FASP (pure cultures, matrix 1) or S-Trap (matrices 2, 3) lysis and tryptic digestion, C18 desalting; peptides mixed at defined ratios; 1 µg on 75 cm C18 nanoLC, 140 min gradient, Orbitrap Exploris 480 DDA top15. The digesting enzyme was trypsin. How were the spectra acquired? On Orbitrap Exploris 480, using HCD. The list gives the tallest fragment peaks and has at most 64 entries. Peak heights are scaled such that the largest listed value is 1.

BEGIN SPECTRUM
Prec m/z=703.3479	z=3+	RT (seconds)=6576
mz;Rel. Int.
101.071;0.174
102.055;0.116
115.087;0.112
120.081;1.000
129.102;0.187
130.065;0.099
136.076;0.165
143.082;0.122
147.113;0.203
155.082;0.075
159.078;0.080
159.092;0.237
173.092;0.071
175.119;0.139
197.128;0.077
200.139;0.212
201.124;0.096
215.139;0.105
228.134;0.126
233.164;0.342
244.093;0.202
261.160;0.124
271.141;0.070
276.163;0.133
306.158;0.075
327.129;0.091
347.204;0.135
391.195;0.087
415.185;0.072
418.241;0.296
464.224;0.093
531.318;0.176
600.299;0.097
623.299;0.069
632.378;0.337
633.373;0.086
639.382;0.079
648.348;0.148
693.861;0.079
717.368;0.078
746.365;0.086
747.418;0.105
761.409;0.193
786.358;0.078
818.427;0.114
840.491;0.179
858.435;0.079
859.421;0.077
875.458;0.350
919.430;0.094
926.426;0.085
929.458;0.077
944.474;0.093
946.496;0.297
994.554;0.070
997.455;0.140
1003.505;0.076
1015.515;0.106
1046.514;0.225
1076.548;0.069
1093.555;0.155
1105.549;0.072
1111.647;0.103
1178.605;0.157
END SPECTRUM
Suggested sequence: AAQDTLADASAFANETIAATR
P(correct): 0.99
PTMs: none
Elemental formula: C88H142N26O34
Calculated mass: 2107.0182 Da
Bonds covered: 14 of 20
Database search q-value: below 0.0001
Order not fixed by the main ion series: D4-L6, A7-D8, A9-A11
Identified fragments: 120.081: Imm-F; 875.458: y8; 632.378: y6; 946.496: y9; 418.241: y4; 244.093: int. QD; 761.409: y7; 531.318: y5; 101.071: Imm-Q; 1093.555: y10; 997.455: b11-H2O; 175.119: y1; 347.204: y3; 276.163: y2; 143.082: b2; 102.055: Imm-E; 115.087: a2; 215.139: int. TL; 600.299: b6; 746.365: y15-NH3++; 926.426: b10-H2O; 159.078: int. AS; 858.435: y8-NH3; 786.358: b8; 929.458: y9-NH3; 197.128: int. TL-H2O; 155.082: int. AT-H2O; 173.092: int. AT; 271.141: b3; 1076.548: y10-NH3